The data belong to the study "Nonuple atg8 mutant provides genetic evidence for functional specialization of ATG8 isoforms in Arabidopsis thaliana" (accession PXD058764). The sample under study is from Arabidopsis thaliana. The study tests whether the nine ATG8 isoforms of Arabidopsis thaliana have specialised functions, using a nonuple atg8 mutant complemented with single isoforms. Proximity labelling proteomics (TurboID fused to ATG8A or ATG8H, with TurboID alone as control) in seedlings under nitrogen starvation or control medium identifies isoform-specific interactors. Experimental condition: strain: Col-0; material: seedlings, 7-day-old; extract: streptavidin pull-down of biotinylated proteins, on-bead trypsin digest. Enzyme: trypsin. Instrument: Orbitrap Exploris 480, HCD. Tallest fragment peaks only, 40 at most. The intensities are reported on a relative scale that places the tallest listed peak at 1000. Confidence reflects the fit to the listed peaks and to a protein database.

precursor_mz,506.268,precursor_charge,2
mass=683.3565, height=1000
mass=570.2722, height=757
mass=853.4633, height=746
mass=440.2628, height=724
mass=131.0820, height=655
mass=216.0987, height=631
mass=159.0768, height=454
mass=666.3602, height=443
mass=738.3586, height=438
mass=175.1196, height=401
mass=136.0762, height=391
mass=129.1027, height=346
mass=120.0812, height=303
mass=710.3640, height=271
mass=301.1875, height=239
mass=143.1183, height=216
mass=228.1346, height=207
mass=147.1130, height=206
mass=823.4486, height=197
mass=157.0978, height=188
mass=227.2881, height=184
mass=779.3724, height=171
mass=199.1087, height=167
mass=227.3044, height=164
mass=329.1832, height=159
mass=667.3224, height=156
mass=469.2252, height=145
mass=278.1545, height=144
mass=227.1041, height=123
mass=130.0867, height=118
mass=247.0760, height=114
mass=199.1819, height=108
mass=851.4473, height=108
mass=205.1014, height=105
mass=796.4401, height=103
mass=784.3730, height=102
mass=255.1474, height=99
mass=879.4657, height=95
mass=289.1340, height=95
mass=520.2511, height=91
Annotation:
175.1196,y1 +R
469.2252,y3 +YM
570.2722,y4 +T
683.3565,y5 +I
796.4401,y6 +L
853.4633,y7 +G
159.0768,b2 +SA
216.0987,b3 +G
329.1832,b4 +L
289.1340,y2-NH3
131.0820,a2
301.1875,a4
136.0762,immonium Y
Leading candidate: SAGLITYMR
Probability: 99%
Modifications: none | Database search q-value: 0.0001 | Residues whose order the peaks leave open: S1-A2, Y7-M8